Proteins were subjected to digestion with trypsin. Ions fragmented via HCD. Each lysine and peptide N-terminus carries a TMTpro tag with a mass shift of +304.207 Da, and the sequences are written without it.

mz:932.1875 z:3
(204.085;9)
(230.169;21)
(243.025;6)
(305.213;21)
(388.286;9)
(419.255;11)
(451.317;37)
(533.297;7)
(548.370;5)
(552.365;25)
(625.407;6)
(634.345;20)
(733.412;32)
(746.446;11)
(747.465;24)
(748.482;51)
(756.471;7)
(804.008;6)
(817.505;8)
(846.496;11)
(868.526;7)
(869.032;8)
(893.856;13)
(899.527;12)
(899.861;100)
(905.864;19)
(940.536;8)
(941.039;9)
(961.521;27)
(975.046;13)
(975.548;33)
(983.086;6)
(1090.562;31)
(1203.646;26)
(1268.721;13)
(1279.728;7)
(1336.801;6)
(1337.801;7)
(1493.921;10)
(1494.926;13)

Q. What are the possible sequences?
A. NNTVIDELPFKS(+79.97)PVTK
Match probability: 99%

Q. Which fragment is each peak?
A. 451.317: y1 | 552.365: y2 | 748.482: y4 | 419.255: b1 | 533.297: b2 | 634.345: b3 | 733.412: b4 | 846.496: b5 | 961.521: b6 | 1090.562: b7 | 1203.646: b8 | 940.536: b11^2 | 817.505: y5-98 | 625.407: y6-98^2 | 1493.921: y8-98 | 747.465: y8-98^2 | 804.008: y9-98^2 | 868.526: y10-98^2 | 899.527: p-98^3 | 305.213: tag ion | 869.032: y10-98^2 iso1 | 941.039: b11^2 iso1 | 1494.926: y8-98 iso1

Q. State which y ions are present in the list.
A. y1, y2 and y4.

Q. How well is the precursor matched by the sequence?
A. The expected m/z is 932.1906, making the error -3.3 ppm.

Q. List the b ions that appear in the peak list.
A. b1, b2, b3, b4, b5, b6, b7, b8 and b11.